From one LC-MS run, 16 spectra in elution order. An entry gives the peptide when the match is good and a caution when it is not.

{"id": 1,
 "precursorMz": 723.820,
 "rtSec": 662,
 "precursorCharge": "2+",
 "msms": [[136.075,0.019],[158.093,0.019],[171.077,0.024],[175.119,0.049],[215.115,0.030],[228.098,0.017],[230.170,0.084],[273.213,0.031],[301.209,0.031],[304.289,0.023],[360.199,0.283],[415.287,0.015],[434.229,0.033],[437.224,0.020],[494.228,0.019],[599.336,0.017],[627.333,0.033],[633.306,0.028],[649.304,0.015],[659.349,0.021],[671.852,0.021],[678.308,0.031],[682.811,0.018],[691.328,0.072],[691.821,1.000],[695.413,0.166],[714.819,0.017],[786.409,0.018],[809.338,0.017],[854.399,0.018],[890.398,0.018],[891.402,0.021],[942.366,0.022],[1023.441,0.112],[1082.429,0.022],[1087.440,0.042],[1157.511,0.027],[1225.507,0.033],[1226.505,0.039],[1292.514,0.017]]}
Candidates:
  [TMT6plex]-AGM[Oxidation]GSC[Carbamidomethyl]YDGAGR (0.75)
  another sequence or form (0.25)
Observed mass: 1445.625 Da
Fragment ions: {"175.119": "y1 +R", "360.199": "y4 +GAG", "942.366": "y9", "301.209": "b1 +[TMT6plex]-A", "809.338": "b6", "1087.440": "b8 +YD", "158.093": "y1-NH3", "215.115": "y2-NH3", "1082.429": "y11-CH4SO", "1023.441": "b8-CH4SO", "273.213": "a1", "691.821": "precursor-CH4SO++", "714.819": "precursor-H2O++", "136.075": "Y immonium", "230.170": "tag ion"}

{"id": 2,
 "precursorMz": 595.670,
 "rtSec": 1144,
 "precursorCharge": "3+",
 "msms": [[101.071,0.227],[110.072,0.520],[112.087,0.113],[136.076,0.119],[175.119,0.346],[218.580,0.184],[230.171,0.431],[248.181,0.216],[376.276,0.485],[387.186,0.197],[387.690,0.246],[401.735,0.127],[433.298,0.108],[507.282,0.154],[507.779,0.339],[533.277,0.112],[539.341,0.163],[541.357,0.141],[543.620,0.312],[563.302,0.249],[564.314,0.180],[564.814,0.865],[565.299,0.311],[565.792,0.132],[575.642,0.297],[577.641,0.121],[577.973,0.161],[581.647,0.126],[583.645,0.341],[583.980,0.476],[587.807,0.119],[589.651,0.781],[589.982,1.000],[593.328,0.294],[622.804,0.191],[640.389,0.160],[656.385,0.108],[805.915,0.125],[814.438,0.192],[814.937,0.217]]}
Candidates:
  [TMT6plex]-IMVQALN[Deamidated]EDRLPR (0.30)
  [TMT6plex]-IMVQ[Deamidated]ALNEDRLPR (0.05)
  another sequence or form (0.65)
Observed mass: 1783.988 Da
Fragment ions for the leading candidate: {"175.119": "y1 +R", "541.357": "y4 +RLP", "656.385": "y5 +D", "507.282": "y8++ +LN[Deamidated]E", "589.982": "precursor-NH3+++", "101.071": "Q immonium", "112.087": "R-NH3 immonium", "230.171": "tag ion"}

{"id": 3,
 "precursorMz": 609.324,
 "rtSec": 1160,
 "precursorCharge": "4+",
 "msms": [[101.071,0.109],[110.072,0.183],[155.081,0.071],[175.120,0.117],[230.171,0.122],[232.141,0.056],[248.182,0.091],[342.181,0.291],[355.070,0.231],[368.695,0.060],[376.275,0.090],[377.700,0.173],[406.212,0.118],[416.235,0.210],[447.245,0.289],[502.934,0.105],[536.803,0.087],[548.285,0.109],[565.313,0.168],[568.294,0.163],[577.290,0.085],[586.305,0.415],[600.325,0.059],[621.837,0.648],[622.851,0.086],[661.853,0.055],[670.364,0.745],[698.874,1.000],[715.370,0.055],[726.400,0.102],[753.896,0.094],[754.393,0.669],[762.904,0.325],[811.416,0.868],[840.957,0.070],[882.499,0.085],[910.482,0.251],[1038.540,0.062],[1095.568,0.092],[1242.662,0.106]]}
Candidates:
  [TMT6plex]-GEP[Oxidation]GPAGVQGPP[Oxidation]GPAGEEGK[TMT6plex]R (0.75)
  another sequence or form (0.25)
Observed mass: 2433.267 Da
Fragment ions: {"175.120": "y1 +R", "536.803": "y8++", "565.313": "y9++ +G", "1242.662": "y10 +P[Oxidation]", "621.837": "y10++", "670.364": "y11++ +P", "447.245": "y11+++", "698.874": "y12++ +G", "762.904": "y13++ +Q", "416.235": "b2 +[TMT6plex]-GE", "586.305": "b4 +P[Oxidation]G", "754.393": "b6 +PA", "811.416": "b7 +G", "910.482": "b8 +V", "1038.540": "b9 +Q", "1095.568": "b10 +G", "661.853": "y11-NH3++", "753.896": "y13-H2O++", "568.294": "b4-H2O", "726.400": "a6", "155.081": "int. GP", "101.071": "Q immonium", "230.171": "tag ion"}

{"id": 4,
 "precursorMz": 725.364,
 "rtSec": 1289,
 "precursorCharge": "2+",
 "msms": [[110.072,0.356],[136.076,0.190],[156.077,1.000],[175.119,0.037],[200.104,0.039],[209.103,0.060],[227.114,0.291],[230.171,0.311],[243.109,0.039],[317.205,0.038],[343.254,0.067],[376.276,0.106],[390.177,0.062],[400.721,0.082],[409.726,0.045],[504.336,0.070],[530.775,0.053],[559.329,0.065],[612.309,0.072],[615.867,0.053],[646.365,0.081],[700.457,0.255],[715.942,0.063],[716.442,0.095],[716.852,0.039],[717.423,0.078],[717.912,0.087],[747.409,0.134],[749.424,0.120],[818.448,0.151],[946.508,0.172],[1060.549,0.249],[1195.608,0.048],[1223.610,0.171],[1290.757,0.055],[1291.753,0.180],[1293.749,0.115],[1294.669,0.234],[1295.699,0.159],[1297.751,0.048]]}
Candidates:
  [TMT6plex]-ISESTAQNYAH (0.99)
Share of listed intensity explained: 62% | Observed mass: 1448.713 Da
Fragment ions: {"156.077": "y1 +H", "227.114": "y2 +A", "390.177": "y3 +Y", "343.254": "b1 +[TMT6plex]-I", "559.329": "b3 +SE", "646.365": "b4 +S", "747.409": "b5 +T", "818.448": "b6 +A", "946.508": "b7 +Q", "1060.549": "b8 +N", "1223.610": "b9 +Y", "209.103": "y2-H2O", "716.852": "precursor-NH3++", "200.104": "int. AQ", "243.109": "int. QN", "110.072": "H immonium", "136.076": "Y immonium", "230.171": "tag ion"}

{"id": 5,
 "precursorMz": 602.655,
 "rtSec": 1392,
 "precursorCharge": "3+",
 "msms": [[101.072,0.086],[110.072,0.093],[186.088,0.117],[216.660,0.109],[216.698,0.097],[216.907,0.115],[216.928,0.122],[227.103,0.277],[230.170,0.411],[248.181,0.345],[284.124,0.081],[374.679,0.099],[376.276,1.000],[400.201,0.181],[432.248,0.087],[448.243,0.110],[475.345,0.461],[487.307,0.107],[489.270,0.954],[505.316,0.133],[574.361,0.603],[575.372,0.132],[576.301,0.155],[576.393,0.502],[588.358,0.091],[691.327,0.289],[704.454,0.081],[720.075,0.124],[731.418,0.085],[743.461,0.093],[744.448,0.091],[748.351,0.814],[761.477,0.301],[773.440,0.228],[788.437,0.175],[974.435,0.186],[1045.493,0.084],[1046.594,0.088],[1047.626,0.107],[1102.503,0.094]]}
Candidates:
  [TMT6plex]-SMQDGPEAGQTVK[TMT6plex] (0.99)
Share of listed intensity explained: 54% | Observed mass: 1804.943 Da
Fragment ions: {"376.276": "y1 +K[TMT6plex]", "475.345": "y2 +V", "576.393": "y3 +T", "704.454": "y4 +Q", "761.477": "y5 +G", "448.243": "b2 +[TMT6plex]-SM", "576.301": "b3 +Q", "691.327": "b4 +D", "748.351": "b5 +G", "1045.493": "b8 +PEA", "1102.503": "b9 +G", "743.461": "y5-H2O", "744.448": "y5-NH3", "186.088": "int. GQ", "227.103": "int. PE", "284.124": "int. GPE", "101.072": "Q immonium", "230.170": "tag ion"}

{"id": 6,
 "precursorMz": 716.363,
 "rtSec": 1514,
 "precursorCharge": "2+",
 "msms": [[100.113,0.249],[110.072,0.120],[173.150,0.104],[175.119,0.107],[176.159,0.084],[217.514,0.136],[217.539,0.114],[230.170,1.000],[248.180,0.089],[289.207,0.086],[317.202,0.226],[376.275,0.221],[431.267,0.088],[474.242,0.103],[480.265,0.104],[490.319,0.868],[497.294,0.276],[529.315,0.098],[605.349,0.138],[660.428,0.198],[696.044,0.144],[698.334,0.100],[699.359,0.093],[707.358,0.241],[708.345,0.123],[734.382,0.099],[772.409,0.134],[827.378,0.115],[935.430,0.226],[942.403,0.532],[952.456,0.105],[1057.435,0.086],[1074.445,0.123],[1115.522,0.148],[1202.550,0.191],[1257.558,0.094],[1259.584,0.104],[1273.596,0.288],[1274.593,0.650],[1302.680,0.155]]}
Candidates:
  [TMT6plex]-SYW[Dioxidation]EDNK[TMT6plex] (0.90)
Share of listed intensity explained: 52% | Observed mass: 1430.711 Da
Fragment ions: {"376.275": "y1 +K[TMT6plex]", "490.319": "y2 +N", "605.349": "y3 +D", "734.382": "y4 +E", "952.456": "y5 +W[Dioxidation]", "1115.522": "y6 +Y", "317.202": "b1 +[TMT6plex]-S", "480.265": "b2 +Y", "698.334": "b3 +W[Dioxidation]", "827.378": "b4 +E", "942.403": "b5 +D", "935.430": "y5-NH3", "289.207": "a1", "707.358": "precursor-H2O++", "230.170": "tag ion"}

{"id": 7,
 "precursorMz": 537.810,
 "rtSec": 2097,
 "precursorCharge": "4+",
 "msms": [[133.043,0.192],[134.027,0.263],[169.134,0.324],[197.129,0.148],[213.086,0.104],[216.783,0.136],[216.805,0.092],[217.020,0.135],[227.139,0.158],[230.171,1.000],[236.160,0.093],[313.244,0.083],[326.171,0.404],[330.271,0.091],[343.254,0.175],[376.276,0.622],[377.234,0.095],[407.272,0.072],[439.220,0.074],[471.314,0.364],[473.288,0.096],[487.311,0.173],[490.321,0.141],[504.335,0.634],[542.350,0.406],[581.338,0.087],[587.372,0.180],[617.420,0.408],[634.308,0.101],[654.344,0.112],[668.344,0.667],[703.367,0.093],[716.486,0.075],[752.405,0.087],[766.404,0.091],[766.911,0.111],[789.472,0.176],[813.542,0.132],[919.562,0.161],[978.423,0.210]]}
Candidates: no confident match
Observed mass: 2147.211 Da

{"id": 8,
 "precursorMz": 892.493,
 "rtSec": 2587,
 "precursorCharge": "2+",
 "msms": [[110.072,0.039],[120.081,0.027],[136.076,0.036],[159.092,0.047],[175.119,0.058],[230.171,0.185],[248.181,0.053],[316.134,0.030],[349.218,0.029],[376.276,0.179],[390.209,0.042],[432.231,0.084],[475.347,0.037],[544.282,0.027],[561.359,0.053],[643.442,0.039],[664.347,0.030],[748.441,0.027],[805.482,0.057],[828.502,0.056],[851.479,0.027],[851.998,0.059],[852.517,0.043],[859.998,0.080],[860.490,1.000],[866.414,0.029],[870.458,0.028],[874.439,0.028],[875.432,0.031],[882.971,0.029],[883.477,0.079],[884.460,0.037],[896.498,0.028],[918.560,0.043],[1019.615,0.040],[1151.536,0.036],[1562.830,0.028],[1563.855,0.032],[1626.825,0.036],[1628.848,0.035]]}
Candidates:
  [TMT6plex]-SN[Deamidated]SM[Oxidation]VTLGC[Carbamidomethyl]LVK[TMT6plex] (0.98)
Share of listed intensity explained: 60% | Observed mass: 1782.971 Da
Fragment ions: {"376.276": "y1 +K[TMT6plex]", "475.347": "y2 +V", "805.482": "y5 +GC[Carbamidomethyl]L", "918.560": "y6 +L", "1019.615": "y7 +T", "432.231": "b2 +[TMT6plex]-SN[Deamidated]", "866.414": "b6", "860.490": "precursor-CH4SO++", "883.477": "precursor-H2O++", "230.171": "tag ion"}

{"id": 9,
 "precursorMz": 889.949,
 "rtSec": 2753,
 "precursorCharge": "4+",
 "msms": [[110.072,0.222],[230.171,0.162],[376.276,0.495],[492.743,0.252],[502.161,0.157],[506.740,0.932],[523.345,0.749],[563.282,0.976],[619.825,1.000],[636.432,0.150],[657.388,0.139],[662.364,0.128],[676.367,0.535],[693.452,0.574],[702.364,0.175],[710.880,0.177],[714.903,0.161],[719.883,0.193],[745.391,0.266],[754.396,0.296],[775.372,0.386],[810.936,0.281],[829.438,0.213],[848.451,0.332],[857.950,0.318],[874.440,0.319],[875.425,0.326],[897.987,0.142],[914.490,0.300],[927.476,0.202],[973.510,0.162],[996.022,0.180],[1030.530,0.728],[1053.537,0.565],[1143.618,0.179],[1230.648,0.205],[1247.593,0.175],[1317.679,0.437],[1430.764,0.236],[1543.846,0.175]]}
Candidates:
  [TMT6plex]-MK[TMT6plex]PEGAIQN[Deamidated]NDGLYDPEC[Carbamidomethyl]DEQGLFK[TMT6plex] (0.80)
  [TMT6plex]-MK[TMT6plex]PEGAIQNN[Deamidated]DGLYDPEC[Carbamidomethyl]DEQGLFK[TMT6plex] (0.05)
  another sequence or form (0.15)
Observed mass: 3555.767 Da
Fragment ions for the leading candidate: {"376.276": "y1 +K[TMT6plex]", "523.345": "y2 +F", "636.432": "y3 +L", "693.452": "y4 +G", "657.388": "b8++", "714.903": "b9++ +N[Deamidated]", "829.438": "b11++ +ND", "857.950": "b12++ +G", "914.490": "b13++ +L", "996.022": "b14++ +Y", "1053.537": "b15++ +D", "502.161": "int. DPEC[Carbamidomethyl]", "230.171": "tag ion"}

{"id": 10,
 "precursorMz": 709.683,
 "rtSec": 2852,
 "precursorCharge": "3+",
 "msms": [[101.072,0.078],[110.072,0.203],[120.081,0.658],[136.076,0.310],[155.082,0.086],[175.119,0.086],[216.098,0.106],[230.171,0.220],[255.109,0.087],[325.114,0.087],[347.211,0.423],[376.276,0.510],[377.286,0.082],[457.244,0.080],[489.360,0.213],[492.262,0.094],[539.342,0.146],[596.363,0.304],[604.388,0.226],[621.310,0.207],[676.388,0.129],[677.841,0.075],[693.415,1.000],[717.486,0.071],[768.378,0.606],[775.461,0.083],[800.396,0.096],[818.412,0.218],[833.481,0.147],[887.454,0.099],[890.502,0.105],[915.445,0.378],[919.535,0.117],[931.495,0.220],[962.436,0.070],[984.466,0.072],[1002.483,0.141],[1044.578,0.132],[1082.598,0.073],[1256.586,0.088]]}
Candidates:
  [TMT6plex]-FPTTVC[Carbamidomethyl]TESFQFYDR (0.35)
  another sequence or form (0.65)
Observed mass: 2126.027 Da
Fragment ions: {"175.119": "y1 +R", "962.436": "y7", "676.388": "b4", "775.461": "b5 +V", "101.072": "Q immonium", "120.081": "F immonium", "136.076": "Y immonium", "230.171": "tag ion"}

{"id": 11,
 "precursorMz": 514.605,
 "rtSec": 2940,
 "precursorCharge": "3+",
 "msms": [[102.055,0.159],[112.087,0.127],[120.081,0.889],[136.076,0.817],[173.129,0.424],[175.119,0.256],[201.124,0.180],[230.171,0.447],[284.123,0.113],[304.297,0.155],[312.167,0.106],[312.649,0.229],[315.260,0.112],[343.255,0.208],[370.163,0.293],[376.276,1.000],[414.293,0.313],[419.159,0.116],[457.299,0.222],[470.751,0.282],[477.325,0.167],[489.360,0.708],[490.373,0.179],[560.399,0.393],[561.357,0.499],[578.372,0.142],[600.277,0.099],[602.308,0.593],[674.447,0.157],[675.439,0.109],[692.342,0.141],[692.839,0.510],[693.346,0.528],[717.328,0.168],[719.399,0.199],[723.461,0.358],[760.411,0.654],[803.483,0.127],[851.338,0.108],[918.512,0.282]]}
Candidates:
  [TMT6plex]-LAFIEDLC[Carbamidomethyl]GPR, carrying a sodium ion in place of a proton (+21.982 Da) at an undetermined site (0.90)
Observed mass: 1540.793 Da
Fragment ions: {"175.119": "y1 +R", "602.308": "y5", "370.163": "y6++ +D[Cation:Na]", "600.277": "y10++", "343.255": "b1 +[TMT6plex]-L", "414.293": "b2 +A", "561.357": "b3 +F", "674.447": "b4 +I", "803.483": "b5 +E", "312.167": "y3-NH3", "851.338": "y7-NH3", "315.260": "a1", "102.055": "E immonium", "112.087": "R-NH3 immonium", "120.081": "F immonium", "230.171": "tag ion"}

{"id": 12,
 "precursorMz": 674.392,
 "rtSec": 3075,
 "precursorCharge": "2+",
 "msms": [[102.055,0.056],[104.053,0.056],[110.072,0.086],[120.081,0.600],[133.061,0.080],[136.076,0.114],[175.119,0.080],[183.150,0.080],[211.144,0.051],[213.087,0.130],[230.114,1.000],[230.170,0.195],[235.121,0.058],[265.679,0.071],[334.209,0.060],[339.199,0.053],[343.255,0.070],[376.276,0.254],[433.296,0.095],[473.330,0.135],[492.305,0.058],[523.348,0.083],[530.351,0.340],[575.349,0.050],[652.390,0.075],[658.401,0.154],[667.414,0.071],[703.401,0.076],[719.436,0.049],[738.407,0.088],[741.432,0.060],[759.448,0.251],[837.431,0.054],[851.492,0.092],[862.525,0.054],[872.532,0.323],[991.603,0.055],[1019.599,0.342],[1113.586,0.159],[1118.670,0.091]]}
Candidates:
  [TMT6plex]-LTVDTIFVPN (0.99)
Share of listed intensity explained: 57% | Observed mass: 1346.769 Da
Fragment ions: {"133.061": "y1 +N", "230.114": "y2 +P", "343.255": "b1 +[TMT6plex]-L", "658.401": "b4 +TVD", "759.448": "b5 +T", "872.532": "b6 +I", "1019.599": "b7 +F", "1118.670": "b8 +V", "213.087": "y2-NH3", "741.432": "b5-H2O", "991.603": "a7", "120.081": "F immonium", "230.170": "tag ion"}

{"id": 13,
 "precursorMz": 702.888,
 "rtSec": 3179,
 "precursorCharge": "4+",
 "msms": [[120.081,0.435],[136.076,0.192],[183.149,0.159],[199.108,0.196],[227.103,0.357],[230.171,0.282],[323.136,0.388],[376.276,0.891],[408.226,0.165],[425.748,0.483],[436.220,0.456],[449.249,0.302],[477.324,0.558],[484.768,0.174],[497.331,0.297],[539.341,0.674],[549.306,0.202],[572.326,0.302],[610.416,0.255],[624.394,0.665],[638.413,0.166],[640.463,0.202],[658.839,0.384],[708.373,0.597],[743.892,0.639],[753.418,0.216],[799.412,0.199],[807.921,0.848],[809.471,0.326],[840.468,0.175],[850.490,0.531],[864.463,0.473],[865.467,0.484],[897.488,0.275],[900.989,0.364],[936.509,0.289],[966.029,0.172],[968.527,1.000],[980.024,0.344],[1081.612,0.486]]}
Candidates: no confident match
Observed mass: 2807.523 Da

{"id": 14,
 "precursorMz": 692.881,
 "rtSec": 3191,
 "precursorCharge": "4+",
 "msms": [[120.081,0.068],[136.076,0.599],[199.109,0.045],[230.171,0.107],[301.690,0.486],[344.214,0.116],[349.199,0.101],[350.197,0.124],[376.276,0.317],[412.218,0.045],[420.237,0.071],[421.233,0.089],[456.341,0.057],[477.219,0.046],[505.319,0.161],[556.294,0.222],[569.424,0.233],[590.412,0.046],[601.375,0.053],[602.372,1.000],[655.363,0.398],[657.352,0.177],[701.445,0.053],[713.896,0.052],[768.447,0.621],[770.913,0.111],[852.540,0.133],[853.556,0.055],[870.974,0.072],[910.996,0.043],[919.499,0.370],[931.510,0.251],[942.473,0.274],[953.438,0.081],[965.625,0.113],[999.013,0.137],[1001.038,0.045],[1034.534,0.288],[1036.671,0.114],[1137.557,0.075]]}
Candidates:
  [TMT6plex]-NPDVLYPSLNIGSFDLAVPEK[TMT6plex] and a sodium ion in place of a proton (+21.982 Da), position not fixed by the fragments (0.90)
Observed mass: 2767.495 Da
Fragment ions: {"376.276": "y1 +K[TMT6plex]", "505.319": "y2 +E", "602.372": "y3 +P", "301.690": "y3++", "701.445": "y4 +V", "657.352": "y10++", "713.896": "y11++ +I", "770.913": "y12++ +N", "870.974": "y14++ +SL", "919.499": "y15++ +P", "1001.038": "y16++ +Y", "344.214": "b1 +[TMT6plex]-N", "556.294": "b3 +PD", "655.363": "b4 +V", "768.447": "b5 +L", "931.510": "b6 +Y", "412.218": "int. PSLN", "120.081": "F immonium", "136.076": "Y immonium", "230.171": "tag ion"}

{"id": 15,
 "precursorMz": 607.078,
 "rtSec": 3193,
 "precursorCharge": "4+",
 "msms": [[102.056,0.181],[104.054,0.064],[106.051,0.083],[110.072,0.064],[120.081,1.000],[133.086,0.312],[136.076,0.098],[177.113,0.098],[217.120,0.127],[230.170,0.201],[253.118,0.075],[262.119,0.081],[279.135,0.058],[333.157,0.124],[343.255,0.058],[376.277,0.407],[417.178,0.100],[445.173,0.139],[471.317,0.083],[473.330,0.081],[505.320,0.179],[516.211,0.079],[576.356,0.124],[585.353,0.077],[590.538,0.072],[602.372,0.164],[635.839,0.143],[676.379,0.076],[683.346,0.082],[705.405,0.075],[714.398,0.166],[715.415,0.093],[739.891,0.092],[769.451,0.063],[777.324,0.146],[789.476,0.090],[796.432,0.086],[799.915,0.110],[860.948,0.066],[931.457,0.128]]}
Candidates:
  [TMT6plex]-LQNELDNVSTLLEEAEK[TMT6plex] with a sodium ion in place of a proton (+21.982 Da); the site is not settled (0.90)
Observed mass: 2424.283 Da
Fragment ions: {"376.277": "y1 +K[TMT6plex]", "505.320": "y2 +E", "576.356": "y3 +A", "705.405": "y4 +E", "635.839": "y9++", "799.915": "y12++ +DNV", "343.255": "b1 +[TMT6plex]-L", "471.317": "b2 +Q", "585.353": "b3 +N", "714.398": "b4 +E", "676.379": "y10-H2O++", "102.056": "E immonium", "230.170": "tag ion"}

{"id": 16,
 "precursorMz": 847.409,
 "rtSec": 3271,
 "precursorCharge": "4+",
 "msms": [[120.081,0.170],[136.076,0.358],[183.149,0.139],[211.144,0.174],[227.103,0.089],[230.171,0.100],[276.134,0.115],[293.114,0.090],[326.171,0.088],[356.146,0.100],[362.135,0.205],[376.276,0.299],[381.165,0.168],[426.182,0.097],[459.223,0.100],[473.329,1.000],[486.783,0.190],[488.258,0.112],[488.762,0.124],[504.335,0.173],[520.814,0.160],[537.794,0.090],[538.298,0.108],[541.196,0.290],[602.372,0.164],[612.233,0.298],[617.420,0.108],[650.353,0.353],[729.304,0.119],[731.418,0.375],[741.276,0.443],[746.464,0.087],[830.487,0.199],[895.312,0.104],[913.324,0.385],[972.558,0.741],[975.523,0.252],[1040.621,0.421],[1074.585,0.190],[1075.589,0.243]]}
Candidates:
  [TMT6plex]-C[Trioxidation]C[Carbamidomethyl]AEGDPPAC[Carbamidomethyl]YGTVLAEFQPLVEEPK[TMT6plex] (0.40)
  another sequence or form (0.60)
Observed mass: 3385.607 Da
Fragment ions: {"376.276": "y1 +K[TMT6plex]", "473.329": "y2 +P", "602.372": "y3 +E", "731.418": "y4 +E", "830.487": "y5 +V", "1040.621": "y7 +PL", "520.814": "y7++", "381.165": "b1 +[TMT6plex]-C[Trioxidation]", "541.196": "b2 +C[Carbamidomethyl]", "612.233": "b3 +A", "741.276": "b4 +E", "913.324": "b6 +GD", "895.312": "b6-H2O", "183.149": "int. PL-CO", "211.144": "int. PL", "227.103": "int. EP", "276.134": "int. FQ", "356.146": "int. EEP", "426.182": "int. PPAC[Carbamidomethyl]", "120.081": "F immonium", "136.076": "Y immonium", "230.171": "tag ion"}

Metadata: The sample was prepared from Rattus norvegicus. Sample conditions: material: adenohypophysis; multiplexed conditions: negative control and GnRH (gonadorelin) treated. The proteins had been digested by trypsin. Precursors were fragmented using HCD; instrument: Q Exactive HF.